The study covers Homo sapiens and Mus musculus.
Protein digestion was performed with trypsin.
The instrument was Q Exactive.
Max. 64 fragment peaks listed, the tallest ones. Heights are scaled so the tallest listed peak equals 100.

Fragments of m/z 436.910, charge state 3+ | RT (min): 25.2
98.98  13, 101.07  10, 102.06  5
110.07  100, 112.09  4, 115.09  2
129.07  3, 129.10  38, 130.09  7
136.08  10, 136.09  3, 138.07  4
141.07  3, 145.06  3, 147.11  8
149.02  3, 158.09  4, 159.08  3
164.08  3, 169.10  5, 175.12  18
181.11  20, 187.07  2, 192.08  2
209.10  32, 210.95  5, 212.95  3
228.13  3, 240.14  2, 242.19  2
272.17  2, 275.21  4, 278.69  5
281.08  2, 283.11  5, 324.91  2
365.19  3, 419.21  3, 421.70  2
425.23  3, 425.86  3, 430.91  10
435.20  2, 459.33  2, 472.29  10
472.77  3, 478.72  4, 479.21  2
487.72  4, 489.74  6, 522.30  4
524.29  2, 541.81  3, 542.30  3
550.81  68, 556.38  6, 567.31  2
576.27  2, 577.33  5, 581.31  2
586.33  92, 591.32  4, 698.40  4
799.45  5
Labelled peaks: y1 +R (175.12) | y4 +PIS (472.29) | y8^2 (472.77) | y9^2 +V (522.30) | y10^2 +G (550.81) | y11^2 +A (586.33) | b2 +HA (209.10) | b4 +GV (365.19) | b10^2 (524.29) | y1-NH3 (158.09) | y4-NH3^2 (228.13) | y6-NH3 (698.40) | y7-NH3 (799.45) | y10-H2O^2 (541.81) | y10-NH3^2 (542.30) | y11-H2O^2 (577.33) | a2 (181.11) | prec-H2O^3 (430.91) | AG internal (129.07) | immonium Q (101.07) | immonium H (110.07) | immonium R-NH3 (112.09)
Assignment: HAGVQTSRPISR
P(correct): 99%
PTMs: none
Chemical formula: C54H93N21O17
Calculated mass: 1307.7058 Da
Share of listed intensity explained: 68%
Backbone bonds with an ion: 7 of 11
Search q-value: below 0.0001
Residues the ladder does not order: Q5-R8, P9-I10